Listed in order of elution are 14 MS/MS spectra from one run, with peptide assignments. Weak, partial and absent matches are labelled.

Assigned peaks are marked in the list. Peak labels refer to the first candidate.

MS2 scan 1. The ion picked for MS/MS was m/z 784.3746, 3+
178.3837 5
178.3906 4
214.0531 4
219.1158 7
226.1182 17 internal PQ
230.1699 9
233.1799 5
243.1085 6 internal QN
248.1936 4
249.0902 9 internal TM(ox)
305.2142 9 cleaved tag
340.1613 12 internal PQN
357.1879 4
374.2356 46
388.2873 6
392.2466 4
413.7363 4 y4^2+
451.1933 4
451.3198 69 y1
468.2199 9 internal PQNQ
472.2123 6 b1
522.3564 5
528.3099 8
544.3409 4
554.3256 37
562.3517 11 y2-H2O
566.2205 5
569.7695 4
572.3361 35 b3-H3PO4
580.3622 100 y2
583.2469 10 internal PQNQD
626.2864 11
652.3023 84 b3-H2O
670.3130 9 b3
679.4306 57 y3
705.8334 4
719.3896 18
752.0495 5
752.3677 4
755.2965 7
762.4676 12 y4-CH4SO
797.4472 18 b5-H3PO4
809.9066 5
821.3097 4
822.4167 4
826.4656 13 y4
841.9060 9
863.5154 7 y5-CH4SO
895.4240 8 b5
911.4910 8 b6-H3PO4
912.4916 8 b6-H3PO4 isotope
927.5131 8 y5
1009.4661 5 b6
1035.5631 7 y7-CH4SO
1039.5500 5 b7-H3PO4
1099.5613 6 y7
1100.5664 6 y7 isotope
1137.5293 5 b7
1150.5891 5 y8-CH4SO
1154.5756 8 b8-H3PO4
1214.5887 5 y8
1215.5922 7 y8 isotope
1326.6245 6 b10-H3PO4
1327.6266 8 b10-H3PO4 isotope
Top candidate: (tmtpro)-S(ph)PTPQNQDGDTM(ox)VEK(tmtpro)
ID confidence: 95%
Theoretical neutral mass: 2350.1009 Da; Error: +0.5 ppm; Share of listed intensity explained: 72%; Cleavages seen: 11 of 14; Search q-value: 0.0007; Precursor neutral mass: 2350.102 Da; Order not shown by the fragments: P2-T3, P4-Q5, G9-D10

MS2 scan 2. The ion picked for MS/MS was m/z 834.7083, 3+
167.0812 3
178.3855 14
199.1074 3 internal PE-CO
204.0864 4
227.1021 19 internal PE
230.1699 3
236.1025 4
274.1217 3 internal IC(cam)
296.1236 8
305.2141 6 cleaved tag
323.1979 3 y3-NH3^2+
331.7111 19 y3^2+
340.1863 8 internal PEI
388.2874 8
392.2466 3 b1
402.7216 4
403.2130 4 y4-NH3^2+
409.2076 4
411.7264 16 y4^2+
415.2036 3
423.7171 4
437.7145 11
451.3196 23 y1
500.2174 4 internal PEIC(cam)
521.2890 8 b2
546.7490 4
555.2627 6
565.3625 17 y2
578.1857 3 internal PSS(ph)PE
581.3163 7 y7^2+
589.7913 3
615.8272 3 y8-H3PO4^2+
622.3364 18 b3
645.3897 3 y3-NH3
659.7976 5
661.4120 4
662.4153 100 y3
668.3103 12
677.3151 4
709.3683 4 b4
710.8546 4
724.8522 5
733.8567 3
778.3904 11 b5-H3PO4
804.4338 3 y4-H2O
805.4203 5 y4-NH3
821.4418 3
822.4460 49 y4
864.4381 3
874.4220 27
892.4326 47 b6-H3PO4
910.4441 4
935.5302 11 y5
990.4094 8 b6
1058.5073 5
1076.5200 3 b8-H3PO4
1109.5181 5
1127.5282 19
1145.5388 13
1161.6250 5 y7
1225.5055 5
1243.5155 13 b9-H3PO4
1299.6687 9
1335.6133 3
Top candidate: (tmtpro)-SETSS(ph)NPSS(ph)PEIC(cam)PNK(tmtpro)
ID confidence: 80%
Alternatives: (tmtpro)-SETSSNPS(ph)S(ph)PEIC(cam)PNK(tmtpro) [10%]
Positional isomers that this scan does not fully resolve.
Precursor neutral mass: 2501.103 Da

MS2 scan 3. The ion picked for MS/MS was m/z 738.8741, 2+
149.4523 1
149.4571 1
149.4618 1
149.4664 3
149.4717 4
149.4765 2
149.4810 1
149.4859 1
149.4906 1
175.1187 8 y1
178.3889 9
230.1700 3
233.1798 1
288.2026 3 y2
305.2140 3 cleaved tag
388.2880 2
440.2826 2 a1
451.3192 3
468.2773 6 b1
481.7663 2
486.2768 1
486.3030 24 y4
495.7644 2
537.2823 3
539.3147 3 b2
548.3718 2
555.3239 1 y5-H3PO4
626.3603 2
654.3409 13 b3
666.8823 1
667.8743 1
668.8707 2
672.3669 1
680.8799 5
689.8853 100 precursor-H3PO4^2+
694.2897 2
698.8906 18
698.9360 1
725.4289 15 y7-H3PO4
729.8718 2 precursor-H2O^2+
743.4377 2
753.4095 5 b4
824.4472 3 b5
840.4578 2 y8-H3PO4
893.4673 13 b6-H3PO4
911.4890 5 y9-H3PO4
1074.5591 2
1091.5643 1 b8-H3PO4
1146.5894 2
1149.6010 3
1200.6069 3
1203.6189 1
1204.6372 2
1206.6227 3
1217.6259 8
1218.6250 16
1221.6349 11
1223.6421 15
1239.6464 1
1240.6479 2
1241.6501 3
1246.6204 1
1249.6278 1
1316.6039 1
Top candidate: (tmtpro)-YADVAS(ph)PTLR
ID confidence: 99%
Theoretical neutral mass: 1475.7346 Da; Error: -0.6 ppm; Share of listed intensity explained: 58%; Cleavages seen: 8 of 9; Precursor neutral mass: 1475.734 Da; Order not shown by the fragments: P7-T8

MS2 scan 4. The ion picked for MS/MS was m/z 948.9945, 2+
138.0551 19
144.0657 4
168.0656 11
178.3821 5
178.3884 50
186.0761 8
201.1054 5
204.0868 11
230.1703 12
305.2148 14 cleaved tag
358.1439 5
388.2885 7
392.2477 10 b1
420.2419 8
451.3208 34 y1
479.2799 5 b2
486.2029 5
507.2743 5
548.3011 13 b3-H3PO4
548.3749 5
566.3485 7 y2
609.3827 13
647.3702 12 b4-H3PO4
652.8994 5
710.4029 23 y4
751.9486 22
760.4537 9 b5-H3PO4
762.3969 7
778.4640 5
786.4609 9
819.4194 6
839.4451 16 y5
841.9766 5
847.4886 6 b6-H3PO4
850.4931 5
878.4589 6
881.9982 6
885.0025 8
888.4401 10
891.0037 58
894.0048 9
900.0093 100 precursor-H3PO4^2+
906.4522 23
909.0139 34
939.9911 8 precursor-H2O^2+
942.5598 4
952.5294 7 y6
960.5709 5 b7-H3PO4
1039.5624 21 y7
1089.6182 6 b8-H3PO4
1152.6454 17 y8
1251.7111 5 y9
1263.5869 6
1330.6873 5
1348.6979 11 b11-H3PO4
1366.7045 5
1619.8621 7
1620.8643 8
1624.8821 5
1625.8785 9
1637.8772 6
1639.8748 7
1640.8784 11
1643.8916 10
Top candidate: (tmtpro)-SSS(ph)VLSLEGSDK(tmtpro)
ID confidence: 95%
Theoretical neutral mass: 1895.9738 Da; Error: +0.3 ppm; Share of listed intensity explained: 41%; Cleavages seen: 10 of 11; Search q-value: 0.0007; Precursor neutral mass: 1895.974 Da; Order not shown by the fragments: G9-S10

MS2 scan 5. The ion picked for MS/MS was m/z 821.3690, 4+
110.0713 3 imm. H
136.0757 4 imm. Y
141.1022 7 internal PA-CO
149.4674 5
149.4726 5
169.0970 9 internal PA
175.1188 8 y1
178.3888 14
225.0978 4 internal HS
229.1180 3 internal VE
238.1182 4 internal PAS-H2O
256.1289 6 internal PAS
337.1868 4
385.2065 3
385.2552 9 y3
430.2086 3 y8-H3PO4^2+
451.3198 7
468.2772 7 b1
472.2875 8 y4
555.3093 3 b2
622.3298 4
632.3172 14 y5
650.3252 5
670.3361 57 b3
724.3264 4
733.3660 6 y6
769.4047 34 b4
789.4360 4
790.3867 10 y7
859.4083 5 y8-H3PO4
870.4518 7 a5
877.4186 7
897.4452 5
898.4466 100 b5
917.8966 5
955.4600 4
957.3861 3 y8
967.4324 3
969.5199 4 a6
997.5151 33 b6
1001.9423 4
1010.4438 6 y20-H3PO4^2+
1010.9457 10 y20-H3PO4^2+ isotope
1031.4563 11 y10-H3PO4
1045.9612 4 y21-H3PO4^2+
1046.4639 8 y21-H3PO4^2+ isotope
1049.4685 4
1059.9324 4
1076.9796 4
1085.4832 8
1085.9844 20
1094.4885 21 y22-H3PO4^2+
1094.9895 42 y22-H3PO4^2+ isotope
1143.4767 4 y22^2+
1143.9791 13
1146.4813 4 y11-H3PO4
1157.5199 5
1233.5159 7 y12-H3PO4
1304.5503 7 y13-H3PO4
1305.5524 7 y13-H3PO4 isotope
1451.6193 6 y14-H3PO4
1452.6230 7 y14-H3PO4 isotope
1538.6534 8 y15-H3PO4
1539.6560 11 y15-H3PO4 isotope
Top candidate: (tmtpro)-YSDVEVPASVTGHSFASDGDS(ph)GTC(cam)SPLR
ID confidence: 85%
Alternatives: (tmtpro)-YSDVEVPASVTGHSFAS(ph)DGDSGTC(cam)SPLR [10%]
Positional isomers that this scan does not fully resolve.
Theoretical neutral mass: 3281.4509 Da; Error: -1.2 ppm; Share of listed intensity explained: 79%; Cleavages seen: 13 of 27; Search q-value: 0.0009; Precursor neutral mass: 3281.447 Da; Order not shown by the fragments: P7-D20, P26-L27

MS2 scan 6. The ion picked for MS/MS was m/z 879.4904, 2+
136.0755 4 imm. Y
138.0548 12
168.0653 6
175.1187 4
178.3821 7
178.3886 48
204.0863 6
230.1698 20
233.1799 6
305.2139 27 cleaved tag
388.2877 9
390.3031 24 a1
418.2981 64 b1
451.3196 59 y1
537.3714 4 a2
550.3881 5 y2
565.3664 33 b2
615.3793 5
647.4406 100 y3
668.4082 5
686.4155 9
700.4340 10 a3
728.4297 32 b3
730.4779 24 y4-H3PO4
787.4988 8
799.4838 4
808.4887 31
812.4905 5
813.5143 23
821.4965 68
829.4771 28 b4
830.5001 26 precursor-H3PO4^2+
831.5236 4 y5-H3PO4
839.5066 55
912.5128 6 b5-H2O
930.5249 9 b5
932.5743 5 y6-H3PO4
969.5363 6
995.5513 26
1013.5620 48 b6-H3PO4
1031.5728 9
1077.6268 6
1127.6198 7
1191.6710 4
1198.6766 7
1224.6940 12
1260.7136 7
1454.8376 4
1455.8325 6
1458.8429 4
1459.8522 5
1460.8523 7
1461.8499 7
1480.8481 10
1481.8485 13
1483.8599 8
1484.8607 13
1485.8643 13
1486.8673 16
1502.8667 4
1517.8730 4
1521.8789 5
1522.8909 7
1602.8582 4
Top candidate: (tmtpro)-IFYTTT(ph)PVK(tmtpro)
ID confidence: 99%
Theoretical neutral mass: 1756.9662 Da; Error: +0.0 ppm; Share of listed intensity explained: 48%; Cleavages seen: 8 of 8; Precursor neutral mass: 1756.966 Da; Order not shown by the fragments: none

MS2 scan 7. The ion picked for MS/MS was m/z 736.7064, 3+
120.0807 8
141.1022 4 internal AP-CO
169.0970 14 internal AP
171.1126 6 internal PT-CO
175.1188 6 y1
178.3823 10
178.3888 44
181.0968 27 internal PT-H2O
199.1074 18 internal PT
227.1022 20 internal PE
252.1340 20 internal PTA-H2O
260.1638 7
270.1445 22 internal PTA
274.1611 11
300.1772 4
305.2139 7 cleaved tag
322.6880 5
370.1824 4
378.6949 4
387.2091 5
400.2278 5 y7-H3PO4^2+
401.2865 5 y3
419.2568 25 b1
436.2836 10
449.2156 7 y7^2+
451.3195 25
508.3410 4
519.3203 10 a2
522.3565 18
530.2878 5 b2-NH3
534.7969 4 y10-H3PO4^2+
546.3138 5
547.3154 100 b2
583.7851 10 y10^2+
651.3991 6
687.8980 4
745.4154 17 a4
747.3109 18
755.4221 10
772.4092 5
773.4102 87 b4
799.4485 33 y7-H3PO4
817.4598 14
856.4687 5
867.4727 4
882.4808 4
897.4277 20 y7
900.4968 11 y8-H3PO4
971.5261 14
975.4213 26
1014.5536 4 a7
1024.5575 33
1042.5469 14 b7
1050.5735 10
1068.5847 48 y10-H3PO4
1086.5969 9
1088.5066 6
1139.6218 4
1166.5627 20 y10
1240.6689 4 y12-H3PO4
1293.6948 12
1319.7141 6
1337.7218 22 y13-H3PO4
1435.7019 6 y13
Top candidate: (tmtpro)-NQPEPTAPATPMTS(ph)LLR
ID confidence: 70%
Alternatives: (tmtpro)-NQPEPTAPATPMT(ph)SLLR [25%]
Positional isomers that this scan does not fully resolve.
Precursor neutral mass: 2207.097 Da

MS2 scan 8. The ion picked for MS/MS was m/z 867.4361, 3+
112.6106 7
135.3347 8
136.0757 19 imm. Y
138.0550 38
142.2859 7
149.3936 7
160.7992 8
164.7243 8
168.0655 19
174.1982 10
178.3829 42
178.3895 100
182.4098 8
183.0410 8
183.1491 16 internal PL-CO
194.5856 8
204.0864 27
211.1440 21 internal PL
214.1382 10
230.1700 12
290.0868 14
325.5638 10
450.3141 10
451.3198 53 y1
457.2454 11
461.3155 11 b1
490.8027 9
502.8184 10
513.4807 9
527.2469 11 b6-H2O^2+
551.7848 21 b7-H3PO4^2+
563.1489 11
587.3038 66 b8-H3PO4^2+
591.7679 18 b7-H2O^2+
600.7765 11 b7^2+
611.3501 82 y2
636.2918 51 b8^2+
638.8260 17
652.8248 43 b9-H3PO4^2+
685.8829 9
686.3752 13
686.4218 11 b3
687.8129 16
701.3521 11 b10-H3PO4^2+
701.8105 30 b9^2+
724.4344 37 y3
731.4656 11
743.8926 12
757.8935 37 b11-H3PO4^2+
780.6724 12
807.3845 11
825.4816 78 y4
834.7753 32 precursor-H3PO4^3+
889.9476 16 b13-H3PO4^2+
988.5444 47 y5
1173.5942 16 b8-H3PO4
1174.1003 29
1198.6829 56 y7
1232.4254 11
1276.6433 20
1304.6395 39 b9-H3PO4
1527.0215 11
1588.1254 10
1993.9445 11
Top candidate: (tmtpro)-RQPSMS(ph)EAMPLYTLC(cam)K(tmtpro)
ID confidence: 80%
Alternatives: (tmtpro)-RQPS(ph)MSEAMPLYTLC(cam)K(tmtpro) [20%]
Positional isomers that this scan does not fully resolve.
Precursor neutral mass: 2599.286 Da

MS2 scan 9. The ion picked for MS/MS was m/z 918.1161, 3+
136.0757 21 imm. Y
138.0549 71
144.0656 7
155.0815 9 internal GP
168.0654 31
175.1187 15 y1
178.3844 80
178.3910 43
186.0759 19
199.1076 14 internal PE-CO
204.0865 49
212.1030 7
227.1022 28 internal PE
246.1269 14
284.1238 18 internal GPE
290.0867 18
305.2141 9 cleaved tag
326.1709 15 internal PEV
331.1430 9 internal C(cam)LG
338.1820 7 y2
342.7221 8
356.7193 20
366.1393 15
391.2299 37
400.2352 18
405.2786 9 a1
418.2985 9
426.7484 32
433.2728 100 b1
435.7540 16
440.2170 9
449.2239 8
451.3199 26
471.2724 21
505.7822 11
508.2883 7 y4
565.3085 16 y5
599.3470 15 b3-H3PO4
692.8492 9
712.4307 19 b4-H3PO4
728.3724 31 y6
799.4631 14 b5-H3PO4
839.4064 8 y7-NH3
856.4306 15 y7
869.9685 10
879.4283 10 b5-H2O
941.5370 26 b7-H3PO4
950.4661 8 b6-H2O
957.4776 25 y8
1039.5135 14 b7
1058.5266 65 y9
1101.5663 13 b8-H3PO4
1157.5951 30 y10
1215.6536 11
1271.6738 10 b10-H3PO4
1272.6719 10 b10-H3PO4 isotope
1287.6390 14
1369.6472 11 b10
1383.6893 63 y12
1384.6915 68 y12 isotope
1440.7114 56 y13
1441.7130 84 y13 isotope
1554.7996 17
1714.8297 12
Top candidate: (tmtpro)-QPS(ph)LSAAC(cam)LGPEVTTQYGGLYR
ID confidence: 99%
Theoretical neutral mass: 2751.3264 Da; Error: +0.0 ppm; Share of listed intensity explained: 57%; Cleavages seen: 13 of 21; Precursor neutral mass: 2751.326 Da; Order not shown by the fragments: P2-A7, C8-L9, P11-E12, G19-L20

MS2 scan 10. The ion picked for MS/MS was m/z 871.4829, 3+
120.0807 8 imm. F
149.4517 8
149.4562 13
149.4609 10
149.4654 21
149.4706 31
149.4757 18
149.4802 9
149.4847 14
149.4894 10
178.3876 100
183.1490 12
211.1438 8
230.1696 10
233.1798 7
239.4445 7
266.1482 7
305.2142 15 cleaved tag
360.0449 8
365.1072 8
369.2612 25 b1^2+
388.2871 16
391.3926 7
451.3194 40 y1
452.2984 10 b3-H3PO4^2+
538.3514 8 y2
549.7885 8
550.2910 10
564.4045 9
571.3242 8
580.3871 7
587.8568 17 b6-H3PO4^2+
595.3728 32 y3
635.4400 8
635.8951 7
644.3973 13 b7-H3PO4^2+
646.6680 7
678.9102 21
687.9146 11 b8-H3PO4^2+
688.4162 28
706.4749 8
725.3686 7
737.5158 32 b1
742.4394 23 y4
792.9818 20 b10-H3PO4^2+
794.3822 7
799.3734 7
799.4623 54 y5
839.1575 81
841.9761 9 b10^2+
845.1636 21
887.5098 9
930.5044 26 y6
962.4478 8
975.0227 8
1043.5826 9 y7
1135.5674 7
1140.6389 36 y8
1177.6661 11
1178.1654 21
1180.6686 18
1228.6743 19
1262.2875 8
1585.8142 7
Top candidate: (tmtpro)-K(tmtpro)PS(ph)SPSLSPLMGFGSK(tmtpro)
ID confidence: 55%
Alternatives: (tmtpro)-K(tmtpro)PSS(ph)PSLSPLMGFGSK(tmtpro) [30%]; (tmtpro)-K(tmtpro)PSSPS(ph)LSPLMGFGSK(tmtpro) [15%]
Positional isomers that this scan does not fully resolve.
Precursor neutral mass: 2611.427 Da

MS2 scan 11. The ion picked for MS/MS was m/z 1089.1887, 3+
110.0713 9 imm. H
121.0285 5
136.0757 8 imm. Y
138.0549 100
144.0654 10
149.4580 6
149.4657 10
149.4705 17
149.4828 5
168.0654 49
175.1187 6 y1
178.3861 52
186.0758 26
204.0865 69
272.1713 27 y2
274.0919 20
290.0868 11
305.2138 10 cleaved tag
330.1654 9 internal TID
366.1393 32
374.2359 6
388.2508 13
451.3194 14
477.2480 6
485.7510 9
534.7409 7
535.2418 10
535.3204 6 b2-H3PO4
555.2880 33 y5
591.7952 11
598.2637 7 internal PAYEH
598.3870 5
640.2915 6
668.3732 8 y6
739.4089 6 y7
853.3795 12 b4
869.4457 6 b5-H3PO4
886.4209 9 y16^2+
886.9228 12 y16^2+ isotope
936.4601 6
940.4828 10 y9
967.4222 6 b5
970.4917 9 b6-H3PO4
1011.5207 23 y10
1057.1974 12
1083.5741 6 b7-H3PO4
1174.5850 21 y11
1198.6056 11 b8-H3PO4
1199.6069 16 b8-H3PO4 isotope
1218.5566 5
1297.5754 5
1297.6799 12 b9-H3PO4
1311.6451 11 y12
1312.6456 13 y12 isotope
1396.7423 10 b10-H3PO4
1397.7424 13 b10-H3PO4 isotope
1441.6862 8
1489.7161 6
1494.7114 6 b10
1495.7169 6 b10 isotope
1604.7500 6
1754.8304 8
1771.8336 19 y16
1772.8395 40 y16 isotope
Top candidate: (tmtpro)-T(ph)FGYNTIDVVPAYEHYANSALPGEPR
ID confidence: 99%
Theoretical neutral mass: 3264.5453 Da; Error: -0.3 ppm; Share of listed intensity explained: 42%; Cleavages seen: 12 of 25; Precursor neutral mass: 3264.544 Da; Order not shown by the fragments: T1-Y4, T6-V10, P11-E14, N18-S19, P22-E24

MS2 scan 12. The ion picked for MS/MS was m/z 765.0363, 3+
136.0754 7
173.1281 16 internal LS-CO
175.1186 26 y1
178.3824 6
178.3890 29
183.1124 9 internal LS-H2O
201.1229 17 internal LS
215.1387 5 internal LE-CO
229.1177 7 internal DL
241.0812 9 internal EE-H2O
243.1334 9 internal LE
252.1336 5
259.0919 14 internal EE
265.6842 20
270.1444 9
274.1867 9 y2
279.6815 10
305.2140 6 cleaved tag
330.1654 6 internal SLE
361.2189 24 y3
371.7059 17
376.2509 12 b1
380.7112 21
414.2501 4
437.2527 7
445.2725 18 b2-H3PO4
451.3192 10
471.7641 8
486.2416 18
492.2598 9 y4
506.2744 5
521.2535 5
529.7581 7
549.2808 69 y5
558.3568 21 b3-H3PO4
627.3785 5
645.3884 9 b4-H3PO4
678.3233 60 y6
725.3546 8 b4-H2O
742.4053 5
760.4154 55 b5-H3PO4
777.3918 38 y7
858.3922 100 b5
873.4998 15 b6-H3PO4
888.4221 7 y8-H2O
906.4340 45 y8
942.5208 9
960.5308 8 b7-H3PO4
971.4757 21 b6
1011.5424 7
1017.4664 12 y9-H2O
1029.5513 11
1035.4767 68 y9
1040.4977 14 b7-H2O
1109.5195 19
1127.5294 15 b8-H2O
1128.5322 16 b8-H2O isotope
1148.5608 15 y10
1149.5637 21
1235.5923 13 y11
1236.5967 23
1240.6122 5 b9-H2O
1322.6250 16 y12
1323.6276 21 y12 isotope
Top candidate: (tmtpro)-AS(ph)LSDLSSLEEVEGMSVR
ID confidence: 98%
Theoretical neutral mass: 2292.0881 Da; Error: -0.4 ppm; Share of listed intensity explained: 75%; Cleavages seen: 14 of 17; Precursor neutral mass: 2292.087 Da; Order not shown by the fragments: S2-D5

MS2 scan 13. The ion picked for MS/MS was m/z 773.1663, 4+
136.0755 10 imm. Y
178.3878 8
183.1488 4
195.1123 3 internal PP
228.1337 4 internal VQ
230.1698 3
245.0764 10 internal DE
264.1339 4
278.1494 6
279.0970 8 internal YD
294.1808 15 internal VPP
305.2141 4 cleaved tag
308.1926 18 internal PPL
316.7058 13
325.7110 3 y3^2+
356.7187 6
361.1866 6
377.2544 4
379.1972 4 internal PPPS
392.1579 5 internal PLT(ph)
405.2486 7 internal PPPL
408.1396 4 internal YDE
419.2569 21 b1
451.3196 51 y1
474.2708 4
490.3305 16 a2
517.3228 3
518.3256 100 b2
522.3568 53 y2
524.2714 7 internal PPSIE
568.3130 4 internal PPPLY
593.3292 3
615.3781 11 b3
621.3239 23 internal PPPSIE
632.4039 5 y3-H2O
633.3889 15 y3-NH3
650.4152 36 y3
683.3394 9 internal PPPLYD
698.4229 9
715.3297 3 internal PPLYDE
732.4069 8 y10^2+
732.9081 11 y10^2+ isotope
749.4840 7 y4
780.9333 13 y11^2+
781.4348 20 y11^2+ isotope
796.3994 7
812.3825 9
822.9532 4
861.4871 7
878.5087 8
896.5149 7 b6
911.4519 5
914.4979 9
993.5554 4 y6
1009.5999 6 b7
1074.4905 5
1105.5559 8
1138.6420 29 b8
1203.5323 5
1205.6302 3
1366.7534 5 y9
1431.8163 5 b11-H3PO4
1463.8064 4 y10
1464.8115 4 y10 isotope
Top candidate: (tmtpro)-NVPPPSIEPLT(ph)PPPLYDEVQAK(tmtpro)
ID confidence: 99%
Theoretical neutral mass: 3088.6383 Da; Error: -0.7 ppm; Share of listed intensity explained: 80%; Cleavages seen: 14 of 21; Precursor neutral mass: 3088.636 Da; Order not shown by the fragments: P4-S6, P9-T11, P14-Y16, D17-E18

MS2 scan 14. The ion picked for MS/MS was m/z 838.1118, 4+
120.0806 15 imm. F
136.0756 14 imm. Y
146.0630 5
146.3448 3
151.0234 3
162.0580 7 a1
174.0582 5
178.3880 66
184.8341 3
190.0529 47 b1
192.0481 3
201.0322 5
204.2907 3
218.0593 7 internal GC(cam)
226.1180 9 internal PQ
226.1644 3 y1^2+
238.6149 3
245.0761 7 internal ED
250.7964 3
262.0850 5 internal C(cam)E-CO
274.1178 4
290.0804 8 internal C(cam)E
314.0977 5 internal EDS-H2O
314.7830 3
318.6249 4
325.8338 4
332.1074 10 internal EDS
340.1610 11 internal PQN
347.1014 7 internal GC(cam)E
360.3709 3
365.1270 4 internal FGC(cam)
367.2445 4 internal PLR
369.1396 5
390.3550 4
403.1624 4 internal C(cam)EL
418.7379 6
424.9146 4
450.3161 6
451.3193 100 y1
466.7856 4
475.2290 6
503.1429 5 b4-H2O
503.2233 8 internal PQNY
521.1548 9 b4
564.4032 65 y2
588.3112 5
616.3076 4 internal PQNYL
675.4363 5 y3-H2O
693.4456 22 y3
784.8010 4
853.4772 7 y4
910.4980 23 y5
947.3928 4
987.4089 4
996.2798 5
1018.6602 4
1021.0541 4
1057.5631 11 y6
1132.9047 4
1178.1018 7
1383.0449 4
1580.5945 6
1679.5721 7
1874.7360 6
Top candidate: (ac)-M(ox)EDSMDMDMS(ph)PLRPQNYLFGC(cam)ELK(tmtpro)
ID confidence: 85%
Theoretical neutral mass: 3348.4207 Da; Error: -0.8 ppm; Share of listed intensity explained: 66%; Cleavages seen: 8 of 23; Precursor neutral mass: 3348.418 Da; Order not shown by the fragments: E2-S4, M5-L18

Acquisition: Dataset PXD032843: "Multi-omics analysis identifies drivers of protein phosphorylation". Source organism: Mus musculus. Urea lysis, reduction/alkylation, Lys-C/trypsin digestion, TMT16plex (heart, kidney) or TMT11plex (liver) labelling with pooled reference channel, Fe-NTA phosphopeptide enrichment; nanoLC on Orbitrap Eclipse/Lumos, SPS-MS3, FAIMS. The sample: strain: Collaborative Cross strains (mixed in multiplex); material: kidney; treatment: fasted 6 hours; extract: Fe-NTA phosphopeptide enrichment; multiplexed samples: male and female mice of 58 Collaborative Cross strains plus pooled reference. For digestion, trypsin was used. MS/MS fragmentation: HCD.